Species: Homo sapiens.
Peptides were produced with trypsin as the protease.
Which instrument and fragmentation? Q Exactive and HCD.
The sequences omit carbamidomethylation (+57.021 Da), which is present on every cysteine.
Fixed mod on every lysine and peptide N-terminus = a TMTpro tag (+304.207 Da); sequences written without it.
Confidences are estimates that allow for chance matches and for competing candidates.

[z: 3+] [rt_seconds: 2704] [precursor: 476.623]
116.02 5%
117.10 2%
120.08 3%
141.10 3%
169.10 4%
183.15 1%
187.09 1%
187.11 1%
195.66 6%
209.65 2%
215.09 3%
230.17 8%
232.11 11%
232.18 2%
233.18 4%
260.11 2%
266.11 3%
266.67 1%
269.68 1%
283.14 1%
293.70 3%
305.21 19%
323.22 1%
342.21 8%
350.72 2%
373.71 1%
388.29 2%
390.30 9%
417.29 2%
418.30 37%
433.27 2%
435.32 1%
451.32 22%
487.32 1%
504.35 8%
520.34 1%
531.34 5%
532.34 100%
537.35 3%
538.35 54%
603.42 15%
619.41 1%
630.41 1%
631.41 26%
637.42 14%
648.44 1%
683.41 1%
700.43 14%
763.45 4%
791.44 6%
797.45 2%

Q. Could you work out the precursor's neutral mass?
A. The neutral mass is 1426.847 Da, from (m/z − 1.00728) × 3.

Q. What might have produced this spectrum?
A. {"LNVCVSK": "99%"}

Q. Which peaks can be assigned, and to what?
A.
* 451.32 = y1
* 538.35 = y2
* 269.68 = y2^2+
* 637.42 = y3
* 797.45 = y4
* 418.30 = b1
* 532.34 = b2
* 631.41 = b3
* 791.44 = b4
* 520.34 = y2-18
* 619.41 = y3-18
* 390.30 = a1
* 504.35 = a2
* 603.42 = a3
* 763.45 = a4
* 169.10 = VS-18 internal
* 187.11 = VS internal
* 232.11 = VC-28 internal
* 260.11 = VC internal
* 305.21 = whole tag